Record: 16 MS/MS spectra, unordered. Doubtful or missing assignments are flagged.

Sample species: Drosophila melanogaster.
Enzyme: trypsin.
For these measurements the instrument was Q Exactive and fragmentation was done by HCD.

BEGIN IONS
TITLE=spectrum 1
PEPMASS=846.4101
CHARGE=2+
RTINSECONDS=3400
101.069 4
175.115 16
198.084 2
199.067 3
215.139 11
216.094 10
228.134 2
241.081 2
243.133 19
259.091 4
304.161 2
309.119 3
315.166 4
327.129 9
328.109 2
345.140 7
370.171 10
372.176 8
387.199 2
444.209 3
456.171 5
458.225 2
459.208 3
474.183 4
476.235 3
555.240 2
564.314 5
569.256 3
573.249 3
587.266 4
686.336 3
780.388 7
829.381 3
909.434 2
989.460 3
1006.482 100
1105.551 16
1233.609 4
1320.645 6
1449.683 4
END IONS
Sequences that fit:
- IEESQVPESEFIER [0.99]
Formula: C73H114N18O28 | Matched intensity: 77% | Taxon: Drosophila melanogaster
Fragment ions:
- a2, 215.139
- int. QV, 228.134
- int. EE-H2O, 241.081
- b2, 243.133
- int. EE, 259.091
- y2, 304.161
- int. SQV, 315.166
- int. ESQ-H2O, 327.129
- int. ESQ, 345.140
- b3, 372.176
- int. ESQV, 444.209
- b4, 459.208
- int. EESQ, 474.183
- y4, 564.314
- b5-H2O, 569.256
- b5, 587.266
- b6, 686.336
- y6, 780.388
- y7, 909.434
- y8-NH3, 989.460
- y8, 1006.482
- y9, 1105.551
- y10, 1233.609
- y11, 1320.645
- y12, 1449.683

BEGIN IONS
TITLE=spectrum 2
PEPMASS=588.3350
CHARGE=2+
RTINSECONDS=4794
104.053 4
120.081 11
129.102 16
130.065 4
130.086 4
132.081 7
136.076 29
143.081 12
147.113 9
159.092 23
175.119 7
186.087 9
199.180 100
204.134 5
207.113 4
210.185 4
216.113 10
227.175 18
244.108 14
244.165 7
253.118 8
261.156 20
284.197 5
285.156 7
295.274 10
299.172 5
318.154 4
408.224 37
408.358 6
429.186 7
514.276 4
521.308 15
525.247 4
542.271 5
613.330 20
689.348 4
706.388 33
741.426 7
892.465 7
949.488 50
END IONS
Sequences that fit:
- LIGWGQIFGGK [0.99]
Formula: C57H86N14O13 | Matched intensity: 72% | Taxon: Drosophila melanogaster
Fragment ions:
- Imm-F, 120.081
- y1-H2O, 129.102
- y1-NH3, 130.086
- y1, 147.113
- Imm-W, 159.092
- int. GQ, 186.087
- a2, 199.180
- y2, 204.134
- int. GW-CO, 216.113
- b2, 227.175
- int. GW, 244.108
- y3, 261.156
- b3, 284.197
- int. GQI, 299.172
- y4, 408.224
- int. GWGQ, 429.186
- y5, 521.308
- y7, 706.388
- y8, 892.465
- y9, 949.488

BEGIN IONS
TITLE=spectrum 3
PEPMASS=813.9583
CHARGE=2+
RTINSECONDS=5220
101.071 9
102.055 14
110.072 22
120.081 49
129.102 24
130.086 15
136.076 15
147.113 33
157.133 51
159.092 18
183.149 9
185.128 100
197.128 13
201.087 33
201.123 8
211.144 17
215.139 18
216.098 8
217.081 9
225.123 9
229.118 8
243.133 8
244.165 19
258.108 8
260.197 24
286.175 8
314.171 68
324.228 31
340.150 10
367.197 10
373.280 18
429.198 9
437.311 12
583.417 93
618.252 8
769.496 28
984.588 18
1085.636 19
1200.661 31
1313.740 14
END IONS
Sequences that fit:
- IAELDTSQWPLLLK [0.99]
Formula: C76H123N17O22 | Matched intensity: 83%
Fragment ions:
- Imm-Q, 101.071
- Imm-E, 102.055
- y1-H2O, 129.102
- y1-NH3, 130.086
- y1, 147.113
- a2, 157.133
- Imm-W, 159.092
- int. PL-CO, 183.149
- b2, 185.128
- int. AE, 201.087
- int. LD-CO, 201.123
- int. PL, 211.144
- int. EL-CO, 215.139
- int. SQ, 216.098
- int. DT, 217.081
- int. EL-H2O, 225.123
- int. LD, 229.118
- int. EL, 243.133
- y2, 260.197
- a3, 286.175
- b3, 314.171
- int. PLL, 324.228
- y3, 373.280
- int. AELD, 429.198
- int. PLLL, 437.311
- y5, 583.417
- y6, 769.496
- y8, 984.588
- y9, 1085.636
- y10, 1200.661
- y11, 1313.740

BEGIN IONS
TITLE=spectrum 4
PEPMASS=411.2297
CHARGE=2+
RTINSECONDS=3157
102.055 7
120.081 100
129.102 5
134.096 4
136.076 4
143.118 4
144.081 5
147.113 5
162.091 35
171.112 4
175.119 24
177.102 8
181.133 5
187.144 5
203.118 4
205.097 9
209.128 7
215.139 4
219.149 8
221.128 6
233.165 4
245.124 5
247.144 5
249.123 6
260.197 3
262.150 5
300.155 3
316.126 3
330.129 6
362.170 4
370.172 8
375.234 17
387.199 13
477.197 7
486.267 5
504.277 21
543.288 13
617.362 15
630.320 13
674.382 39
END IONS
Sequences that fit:
- FGLELSR [0.99]
Formula: C37H60N10O11 | Matched intensity: 59% | Taxon: Drosophila melanogaster
Fragment ions:
- Imm-E, 102.055
- Imm-F, 120.081
- int. GL-CO, 143.118
- int. GL, 171.112
- y1, 175.119
- a2, 177.102
- b2, 205.097
- y2-NH3, 245.124
- y2, 262.150
- int. GLE, 300.155
- y3, 375.234
- y4-H2O, 486.267
- y4, 504.277
- y5, 617.362
- y6, 674.382

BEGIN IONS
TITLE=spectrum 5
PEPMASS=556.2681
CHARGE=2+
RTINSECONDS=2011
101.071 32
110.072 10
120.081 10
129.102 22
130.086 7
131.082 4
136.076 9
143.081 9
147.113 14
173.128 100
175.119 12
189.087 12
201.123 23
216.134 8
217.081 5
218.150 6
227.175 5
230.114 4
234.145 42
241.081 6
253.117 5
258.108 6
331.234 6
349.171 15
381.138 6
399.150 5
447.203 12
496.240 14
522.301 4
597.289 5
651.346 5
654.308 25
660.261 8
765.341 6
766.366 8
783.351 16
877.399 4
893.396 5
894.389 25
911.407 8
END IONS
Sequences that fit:
- SLQEGTFDSK [0.99]
Formula: C47H74N12O19 | Matched intensity: 75% | Taxon: Drosophila melanogaster
Fragment ions:
- Imm-Q, 101.071
- Imm-F, 120.081
- y1-H2O, 129.102
- y1-NH3, 130.086
- y1, 147.113
- a2, 173.128
- b2, 201.123
- y2-H2O, 216.134
- int. QE-CO, 230.114
- y2, 234.145
- int. QE, 258.108
- y3, 349.171
- y8-H2O 2+, 447.203
- y4, 496.240
- y5, 597.289
- y6, 654.308
- y7-H2O, 765.341
- y7, 783.351
- y8-H2O, 893.396
- y8-NH3, 894.389
- y8, 911.407

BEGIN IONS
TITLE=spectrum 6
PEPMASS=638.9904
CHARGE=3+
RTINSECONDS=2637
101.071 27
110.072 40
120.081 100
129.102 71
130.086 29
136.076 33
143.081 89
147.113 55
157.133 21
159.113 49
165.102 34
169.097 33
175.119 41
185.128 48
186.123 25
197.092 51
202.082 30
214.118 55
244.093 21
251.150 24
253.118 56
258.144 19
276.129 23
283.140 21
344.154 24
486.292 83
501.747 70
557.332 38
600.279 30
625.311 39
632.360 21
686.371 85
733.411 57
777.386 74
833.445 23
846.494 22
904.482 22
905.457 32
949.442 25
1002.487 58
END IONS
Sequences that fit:
- LHAM(+15.99)GVSNDQLTLETAAK [0.90]
Formula: C80H135N23O29S | Matched intensity: 23% | Taxon: Drosophila melanogaster
Fragment ions:
- Imm-Q, 101.071
- Imm-H, 110.072
- y1-H2O, 129.102
- y1-NH3, 130.086
- y1, 147.113
- b2, 251.150
- b6, 625.311
- y6, 632.360
- y7, 733.411
- y8, 846.494

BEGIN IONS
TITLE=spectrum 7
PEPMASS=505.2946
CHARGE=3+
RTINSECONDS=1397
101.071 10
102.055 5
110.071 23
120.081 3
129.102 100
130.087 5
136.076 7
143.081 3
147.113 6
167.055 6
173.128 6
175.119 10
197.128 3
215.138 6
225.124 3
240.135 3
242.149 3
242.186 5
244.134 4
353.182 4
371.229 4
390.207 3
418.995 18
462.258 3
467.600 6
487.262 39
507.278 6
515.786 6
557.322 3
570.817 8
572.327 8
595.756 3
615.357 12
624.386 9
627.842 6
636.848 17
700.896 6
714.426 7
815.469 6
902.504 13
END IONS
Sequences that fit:
- LKELQSTVKPSQR [0.99]
Formula: C65H116N20O21 | Matched intensity: 42% | Taxon: Drosophila melanogaster
Fragment ions:
- Imm-Q, 101.071
- Imm-E, 102.055
- y1, 175.119
- b2, 242.186
- y4 2+, 244.134
- b3, 371.229
- y3, 390.207
- y12 3+, 467.600
- y4, 487.262
- y9 2+, 515.786
- y10 2+, 572.327
- y5, 615.357
- y11-H2O 2+, 627.842
- y11 2+, 636.848
- y12 2+, 700.896
- y6, 714.426
- y7, 815.469
- y8, 902.504

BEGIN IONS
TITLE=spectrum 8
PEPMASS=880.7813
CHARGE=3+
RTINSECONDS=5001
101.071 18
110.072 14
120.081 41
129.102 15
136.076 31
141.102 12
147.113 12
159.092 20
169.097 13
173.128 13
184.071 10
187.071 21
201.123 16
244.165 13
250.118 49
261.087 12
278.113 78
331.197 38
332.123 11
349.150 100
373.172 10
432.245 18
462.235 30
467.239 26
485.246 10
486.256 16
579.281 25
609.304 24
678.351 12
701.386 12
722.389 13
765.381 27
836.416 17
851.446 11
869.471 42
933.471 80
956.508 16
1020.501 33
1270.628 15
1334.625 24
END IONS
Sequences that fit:
- NYALFIGDTVLVGEQSPASVM(+15.99)TPSK [0.99]
Formula: C117H186N28O39S | Matched intensity: 91% | Taxon: Drosophila melanogaster
Fragment ions:
- Imm-Q, 101.071
- Imm-F, 120.081
- y1-H2O, 129.102
- Imm-Y, 136.076
- int. PA-CO, 141.102
- y1, 147.113
- int. PA, 169.097
- int. TV-CO, 173.128
- int. GE, 187.071
- int. TV, 201.123
- a2, 250.118
- b2-NH3, 261.087
- b2, 278.113
- y3, 331.197
- b3-NH3, 332.123
- b3, 349.150
- int. GDTV, 373.172
- y4, 432.245
- b4, 462.235
- y9 2+, 467.239
- y5, 579.281
- b5, 609.304
- y6, 678.351
- y7-CH4SO, 701.386
- b6, 722.389
- y7, 765.381
- y8, 836.416
- y9-CH4SO, 869.471
- y9, 933.471
- y10-CH4SO, 956.508
- y10, 1020.501
- y13-CH4SO, 1270.628
- y13, 1334.625

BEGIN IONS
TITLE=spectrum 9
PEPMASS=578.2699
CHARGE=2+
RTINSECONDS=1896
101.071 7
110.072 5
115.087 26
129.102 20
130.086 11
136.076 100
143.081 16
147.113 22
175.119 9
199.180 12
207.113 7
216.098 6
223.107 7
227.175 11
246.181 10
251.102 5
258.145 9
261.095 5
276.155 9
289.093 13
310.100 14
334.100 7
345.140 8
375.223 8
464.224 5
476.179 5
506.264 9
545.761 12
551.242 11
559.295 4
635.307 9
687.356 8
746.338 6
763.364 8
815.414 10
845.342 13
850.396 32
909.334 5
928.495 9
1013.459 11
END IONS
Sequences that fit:
- AAYSQEMVEK [0.99]
Formula: C49H78N12O18S | Matched intensity: 66% | Taxon: Drosophila melanogaster
Fragment ions:
- Imm-Q, 101.071
- a2, 115.087
- y1-H2O, 129.102
- y1-NH3, 130.086
- Imm-Y, 136.076
- b2, 143.081
- y1, 147.113
- int. SQ, 216.098
- int. YS-CO, 223.107
- int. YS, 251.102
- y2-H2O, 258.145
- y2, 276.155
- int. SQE, 345.140
- y3, 375.223
- int. SQEM, 476.179
- y4, 506.264
- y5, 635.307
- y6-NH3, 746.338
- y6, 763.364
- y7, 850.396
- y8, 1013.459

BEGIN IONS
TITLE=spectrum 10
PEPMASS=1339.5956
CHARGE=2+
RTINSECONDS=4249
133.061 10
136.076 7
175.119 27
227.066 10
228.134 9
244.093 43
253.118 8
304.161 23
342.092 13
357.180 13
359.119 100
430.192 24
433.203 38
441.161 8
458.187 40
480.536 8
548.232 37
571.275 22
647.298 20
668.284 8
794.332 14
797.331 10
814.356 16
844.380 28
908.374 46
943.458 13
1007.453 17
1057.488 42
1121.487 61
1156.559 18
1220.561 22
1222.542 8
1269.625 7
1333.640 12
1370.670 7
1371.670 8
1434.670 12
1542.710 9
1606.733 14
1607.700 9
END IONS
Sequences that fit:
- DQDVLNEEEGDTLVNVNM(+15.99)VDEER [0.99]
Formula: C107H172N30O48S | Matched intensity: 86%
Fragment ions:
- y1, 175.119
- b2-NH3, 227.066
- int. LN, 228.134
- b2, 244.093
- y2, 304.161
- b3-NH3, 342.092
- b3, 359.119
- a4, 430.192
- y3, 433.203
- b4-NH3, 441.161
- b4, 458.187
- y4, 548.232
- b5, 571.275
- y5, 647.298
- b6-NH3, 668.284
- y6, 794.332
- b7-NH3, 797.331
- b7, 814.356
- y7-CH4SO, 844.380
- y7, 908.374
- y8, 1007.453
- y9-CH4SO, 1057.488
- y9, 1121.487
- y10-CH4SO, 1156.559
- y10, 1220.561
- y11, 1333.640
- y14, 1606.733

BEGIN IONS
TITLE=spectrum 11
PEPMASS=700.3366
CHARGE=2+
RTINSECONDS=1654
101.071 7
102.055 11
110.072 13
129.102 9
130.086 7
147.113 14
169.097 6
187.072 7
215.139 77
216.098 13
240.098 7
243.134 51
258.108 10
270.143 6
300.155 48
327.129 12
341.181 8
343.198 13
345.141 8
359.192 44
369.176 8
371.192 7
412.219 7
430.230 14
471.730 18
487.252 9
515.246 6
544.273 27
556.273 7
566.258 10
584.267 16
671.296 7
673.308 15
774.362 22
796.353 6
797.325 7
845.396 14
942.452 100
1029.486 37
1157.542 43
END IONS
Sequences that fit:
- LEGASPATEGGAPDK [0.99]
Formula: C58H94N16O24 | Matched intensity: 88% | Taxon: Drosophila melanogaster
Fragment ions:
- Imm-E, 102.055
- y1-H2O, 129.102
- y1-NH3, 130.086
- y1, 147.113
- int. PA, 169.097
- int. EG, 187.072
- a2, 215.139
- int. GAS, 216.098
- int. EGA-H2O, 240.098
- b2, 243.134
- int. EGA, 258.108
- int. PAT, 270.143
- b3, 300.155
- y3-H2O, 341.181
- a4, 343.198
- int. EGAS, 345.141
- y3, 359.192
- b4, 371.192
- y4-H2O, 412.219
- y4, 430.230
- y10 2+, 471.730
- y5, 487.252
- y11 2+, 515.246
- y6, 544.273
- y7, 673.308
- y8, 774.362
- y9, 845.396
- y10, 942.452
- y11, 1029.486
- y13, 1157.542

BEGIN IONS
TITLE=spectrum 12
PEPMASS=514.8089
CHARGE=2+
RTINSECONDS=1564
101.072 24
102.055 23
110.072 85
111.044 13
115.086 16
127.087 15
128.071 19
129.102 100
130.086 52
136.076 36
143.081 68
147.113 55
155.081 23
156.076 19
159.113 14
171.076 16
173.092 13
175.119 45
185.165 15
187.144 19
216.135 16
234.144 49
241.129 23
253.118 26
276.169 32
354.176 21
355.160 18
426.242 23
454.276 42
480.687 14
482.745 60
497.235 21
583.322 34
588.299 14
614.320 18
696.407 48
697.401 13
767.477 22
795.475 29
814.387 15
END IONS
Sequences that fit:
- QPFIPLVSK [0.70]
Fragment ions:
- a1, 101.072
- y1-H2O, 129.102
- y1-NH3, 130.086
- y1, 147.113
- y2-H2O, 216.135
- y2, 234.144
- b5, 583.322
- b6, 696.407
- a7, 767.477
- b7, 795.475

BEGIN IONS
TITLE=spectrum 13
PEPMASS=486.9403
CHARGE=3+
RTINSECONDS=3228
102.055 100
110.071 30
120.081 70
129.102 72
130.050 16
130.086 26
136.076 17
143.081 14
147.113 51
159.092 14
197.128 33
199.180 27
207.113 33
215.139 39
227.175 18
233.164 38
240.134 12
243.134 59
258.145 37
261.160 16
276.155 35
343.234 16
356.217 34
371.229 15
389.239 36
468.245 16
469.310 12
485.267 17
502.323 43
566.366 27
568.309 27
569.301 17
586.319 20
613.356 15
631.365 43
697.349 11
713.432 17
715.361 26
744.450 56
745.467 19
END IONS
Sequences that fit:
- KLENTELELLEK [0.99]
Formula: C64H111N15O23 | Matched intensity: 69% | Taxon: Drosophila melanogaster
Fragment ions:
- Imm-E, 102.055
- y1-H2O, 129.102
- y1-NH3, 130.086
- y1, 147.113
- int. LL-CO, 199.180
- int. LE-CO, 215.139
- int. LL, 227.175
- int. LE, 243.134
- y2-H2O, 258.145
- y2, 276.155
- a3, 343.234
- int. LEL, 356.217
- b3, 371.229
- y3, 389.239
- b4-NH3, 468.245
- b4, 485.267
- y4, 502.323
- b5-H2O, 568.309
- b5, 586.319
- y5-H2O, 613.356
- y5, 631.365
- b6-H2O, 697.349
- b6, 715.361
- y6, 744.450

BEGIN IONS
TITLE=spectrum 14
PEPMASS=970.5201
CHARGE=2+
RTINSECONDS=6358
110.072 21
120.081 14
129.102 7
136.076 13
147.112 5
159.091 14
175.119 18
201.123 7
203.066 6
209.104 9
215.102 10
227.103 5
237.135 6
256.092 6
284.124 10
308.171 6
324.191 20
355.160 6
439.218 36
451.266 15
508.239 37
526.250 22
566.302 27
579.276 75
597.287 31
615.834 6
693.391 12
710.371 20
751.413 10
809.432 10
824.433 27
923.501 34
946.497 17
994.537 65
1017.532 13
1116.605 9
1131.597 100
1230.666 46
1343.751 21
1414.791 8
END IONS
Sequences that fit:
- (-17.03)-QLVDSALVHAVMLEYLR [0.99]
Formula: C88H142N22O25S | Matched intensity: 91% | Taxon: Drosophila melanogaster
Fragment ions:
- Imm-H, 110.072
- Imm-Y, 136.076
- y1, 175.119
- int. DS, 203.066
- int. HA, 209.104
- int. VD, 215.102
- int. VH, 237.135
- int. VHA, 308.171
- b3, 324.191
- b4, 439.218
- y3, 451.266
- b5-H2O, 508.239
- b5, 526.250
- y9 2+, 566.302
- b6-H2O, 579.276
- b6, 597.287
- y10 2+, 615.834
- y5, 693.391
- b7, 710.371
- y13 2+, 751.413
- b8, 809.432
- y6, 824.433
- y7, 923.501
- b9, 946.497
- y8, 994.537
- b10, 1017.532
- b11, 1116.605
- y9, 1131.597
- y10, 1230.666
- y11, 1343.751
- y12, 1414.791

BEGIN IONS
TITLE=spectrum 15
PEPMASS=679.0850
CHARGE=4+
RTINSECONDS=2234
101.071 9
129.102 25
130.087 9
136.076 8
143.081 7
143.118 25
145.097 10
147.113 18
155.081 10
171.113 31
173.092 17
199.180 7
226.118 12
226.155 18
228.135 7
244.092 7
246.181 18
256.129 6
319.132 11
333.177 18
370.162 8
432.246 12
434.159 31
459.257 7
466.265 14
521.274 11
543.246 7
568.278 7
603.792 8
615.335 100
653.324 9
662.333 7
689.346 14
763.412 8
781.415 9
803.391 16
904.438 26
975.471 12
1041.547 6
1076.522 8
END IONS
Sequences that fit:
- VAEDGAPKPATNATAATATATNEQVGEK [0.90]
Formula: C112H185N33O45 | Matched intensity: 45% | Taxon: Drosophila melanogaster
Fragment ions:
- Imm-Q, 101.071
- y1-H2O, 129.102
- y1-NH3, 130.087
- a2, 143.118
- y1, 147.113
- b2, 171.113
- int. GAP, 226.118
- int. DGA, 244.092
- y3, 333.177
- y4, 432.246
- b6, 543.246
- b14-H2O 2+, 653.324
- b14 2+, 662.333
- y6, 689.346
- y7, 803.391
- y8, 904.438
- y9, 975.471
- y10, 1076.522

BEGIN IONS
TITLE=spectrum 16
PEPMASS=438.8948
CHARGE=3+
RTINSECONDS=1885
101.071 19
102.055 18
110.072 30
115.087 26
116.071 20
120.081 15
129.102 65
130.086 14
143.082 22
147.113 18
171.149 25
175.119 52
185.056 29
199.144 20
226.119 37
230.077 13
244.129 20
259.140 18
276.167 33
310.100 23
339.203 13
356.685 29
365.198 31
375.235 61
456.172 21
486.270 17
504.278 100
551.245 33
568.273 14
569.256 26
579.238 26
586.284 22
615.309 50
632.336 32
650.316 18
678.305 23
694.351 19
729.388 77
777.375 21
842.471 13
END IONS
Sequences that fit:
- DNDKLPQEVTR [0.99]
Formula: C54H91N17O21 | Matched intensity: 62% | Taxon: Drosophila melanogaster
Fragment ions:
- Imm-Q, 101.071
- Imm-E, 102.055
- y1, 175.119
- int. PQ, 226.119
- b2, 230.077
- y4-NH3 2+, 244.129
- y2-NH3, 259.140
- y2, 276.167
- int. LPQ, 339.203
- y6-NH3 2+, 356.685
- y6 2+, 365.198
- y3, 375.235
- b4-NH3, 456.172
- y4-H2O, 486.270
- y4, 504.278
- b5-H2O, 568.273
- b5-NH3, 569.256
- b5, 586.284
- y5-NH3, 615.309
- y5, 632.336
- y6, 729.388
- y7, 842.471